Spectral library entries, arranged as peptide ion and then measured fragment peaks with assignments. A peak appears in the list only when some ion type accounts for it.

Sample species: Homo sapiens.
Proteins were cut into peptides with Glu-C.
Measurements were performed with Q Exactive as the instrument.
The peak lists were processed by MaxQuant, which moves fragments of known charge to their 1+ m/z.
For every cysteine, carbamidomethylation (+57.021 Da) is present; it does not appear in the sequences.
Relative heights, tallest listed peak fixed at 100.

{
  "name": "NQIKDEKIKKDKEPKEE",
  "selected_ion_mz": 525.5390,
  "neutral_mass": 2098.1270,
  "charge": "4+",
  "data": [[1482.813, 100.0, "y12-H2O"], [1857.030, 92.3, "y15"], [502.250, 74.7, "y4"], [1500.825, 64.3, "y12"], [1615.853, 49.6, "y13"], [243.109, 39.7, "b2"], [599.315, 36.6, "b5"], [259.092, 34.5, "y2-H2O"], [1967.067, 34.2, "y16-H2O"], [226.155, 34.1, "int(PK)"], [148.060, 32.7, "y1"], [1243.688, 28.9, "y10"], [1130.602, 21.3, "y9"], [226.082, 20.9, "b2-NH3"], [1371.779, 18.0, "y11"], [1743.944, 16.9, "y14"], [1597.887, 15.8, "b13"], [1839.015, 12.3, "y15-H2O"], [581.985, 11.7, "y14+++"], [405.196, 9.7, "y3"], [380.197, 9.1, "y6++"], [1726.931, 9.0, "y14-NH3"], [1002.505, 8.7, "y8"], [356.192, 8.5, "b3"], [355.197, 7.9, "int(KEP)"], [1353.768, 7.4, "y11-H2O"], [337.186, 6.9, "int(KEP-H2O)"], [613.281, 6.6, "y5-H2O"], [874.413, 6.2, "y7"], [651.361, 5.8, "b16+++"], [244.128, 5.6, "int(KD)"]]
}
ID confidence: 0.99

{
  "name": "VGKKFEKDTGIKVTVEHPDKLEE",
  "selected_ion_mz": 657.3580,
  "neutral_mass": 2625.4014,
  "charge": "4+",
  "data": [[2626.411, 100.0, "parent"], [730.363, 45.7, "y6"], [1694.896, 32.6, "y15"], [1897.058, 23.4, "b17"], [2527.341, 15.9, "y22"], [2214.133, 14.6, "y19"], [1759.998, 12.7, "b16"], [1203.675, 12.2, "b11"], [2342.226, 12.1, "y20"], [259.093, 11.9, "y2-H2O"], [1423.743, 11.9, "y12"], [1295.650, 10.3, "y11"], [867.421, 10.2, "y7"], [932.520, 10.2, "b8"], [186.124, 9.3, "int(GK)"], [2479.359, 9.1, "b22"], [583.309, 8.7, "int(PDKLE)"], [1869.062, 8.1, "a17"], [1196.580, 7.8, "y10"], [454.267, 7.8, "int(PDKL)"], [1593.855, 7.0, "y14"], [1331.771, 6.7, "b12"], [914.511, 6.6, "b8-H2O"], [1175.682, 5.8, "a11"], [341.182, 5.5, "int(PDK)"], [1809.924, 5.3, "y16"], [1938.026, 5.2, "y17"], [2109.139, 5.1, "b19"], [1430.836, 5.0, "b13"], [2451.359, 4.8, "a22"], [2332.306, 4.4, "b21-H2O"], [1741.988, 4.0, "b16-H2O"], [817.493, 3.9, "b7"], [1090.587, 3.7, "b10"], [1033.566, 3.3, "b9"], [518.283, 3.3, "y4"], [689.400, 3.1, "b6"], [2067.070, 3.0, "y18"], [1879.042, 2.9, "b17-H2O"], [1531.892, 2.8, "b14"], [1920.016, 2.8, "y17-H2O"]]
}
ID confidence: 0.99

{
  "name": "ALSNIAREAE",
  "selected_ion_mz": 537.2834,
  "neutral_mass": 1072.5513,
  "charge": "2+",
  "data": [[86.097, 100.0, "Imm-L/I"], [157.133, 58.6, "a2"], [889.437, 34.2, "y8"], [148.060, 30.6, "y1"], [575.278, 28.9, "y5"], [185.128, 25.1, "b2"], [102.055, 24.2, "Imm-E"], [84.045, 20.2, "Imm-E-H2O"], [130.050, 12.5, "y1-H2O"], [688.362, 11.6, "y6"], [802.406, 11.2, "y7"], [87.056, 6.5, "Imm-N"], [504.240, 4.9, "y4"], [219.098, 4.8, "y2"], [315.165, 3.7, "int(LSN)"], [272.160, 2.8, "b3"]]
}
ID confidence: 0.99